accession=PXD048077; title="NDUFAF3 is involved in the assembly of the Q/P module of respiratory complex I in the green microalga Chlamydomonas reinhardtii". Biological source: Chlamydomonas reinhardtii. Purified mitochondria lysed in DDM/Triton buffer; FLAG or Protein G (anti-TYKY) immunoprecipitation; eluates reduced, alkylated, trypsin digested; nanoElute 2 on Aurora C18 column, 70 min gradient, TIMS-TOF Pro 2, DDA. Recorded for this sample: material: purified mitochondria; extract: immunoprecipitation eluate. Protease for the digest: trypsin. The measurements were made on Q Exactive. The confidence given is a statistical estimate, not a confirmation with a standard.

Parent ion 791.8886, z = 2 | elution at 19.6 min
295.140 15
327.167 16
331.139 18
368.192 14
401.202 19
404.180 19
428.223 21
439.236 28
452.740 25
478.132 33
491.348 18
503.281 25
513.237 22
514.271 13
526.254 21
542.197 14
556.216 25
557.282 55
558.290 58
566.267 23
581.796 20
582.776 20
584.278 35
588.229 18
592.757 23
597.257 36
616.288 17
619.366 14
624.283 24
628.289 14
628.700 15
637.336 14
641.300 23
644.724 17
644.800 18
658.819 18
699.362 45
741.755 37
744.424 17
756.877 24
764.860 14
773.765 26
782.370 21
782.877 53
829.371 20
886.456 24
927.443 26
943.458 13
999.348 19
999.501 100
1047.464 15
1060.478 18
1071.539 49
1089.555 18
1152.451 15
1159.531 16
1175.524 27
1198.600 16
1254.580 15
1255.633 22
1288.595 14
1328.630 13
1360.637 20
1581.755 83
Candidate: AGAGAGGAAGGSVAAPMPGR
Probability correct: 90%
Theoretical neutral mass: 1581.7682 Da | Share of listed intensity explained: 26% | Bonds covered: 8 of 19 | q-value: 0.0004 | Source protein: Uncharacterized protein (CHLRE_06g278098v5, A0A2K3DNT9) | Position in protein: 689-708
What each peak is:
295.140 15 unknown
327.167 16 unknown
331.139 18 unknown
368.192 14 unknown
401.202 19 unknown
404.180 19 unknown
428.223 21 unknown
439.236 28 unknown
452.740 25 unknown
478.132 33 unknown
491.348 18 unknown
503.281 25 unknown
513.237 22 b8
514.271 13 unknown
526.254 21 unknown
542.197 14 unknown
556.216 25 unknown
557.282 55 y5
558.290 58 unknown
566.267 23 b9-H2O
581.796 20 unknown
582.776 20 unknown
584.278 35 b9
588.229 18 unknown
592.757 23 unknown
597.257 36 unknown
616.288 17 unknown
619.366 14 unknown
624.283 24 unknown
628.289 14 unknown
628.700 15 unknown
637.336 14 unknown
641.300 23 b10
644.724 17 unknown
644.800 18 unknown
658.819 18 unknown
699.362 45 y7
741.755 37 unknown
744.424 17 unknown
756.877 24 unknown
764.860 14 unknown
773.765 26 unknown
782.370 21 unknown
782.877 53 parent-H2O^2+
829.371 20 unknown
886.456 24 unknown
927.443 26 unknown
943.458 13 unknown
999.348 19 unknown
999.501 100 y11
1047.464 15 unknown
1060.478 18 unknown
1071.539 49 unknown
1089.555 18 unknown
1152.451 15 unknown
1159.531 16 unknown
1175.524 27 unknown
1198.600 16 y14
1254.580 15 b17
1255.633 22 y15
1288.595 14 unknown
1328.630 13 unknown
1360.637 20 unknown
1581.755 83 unknown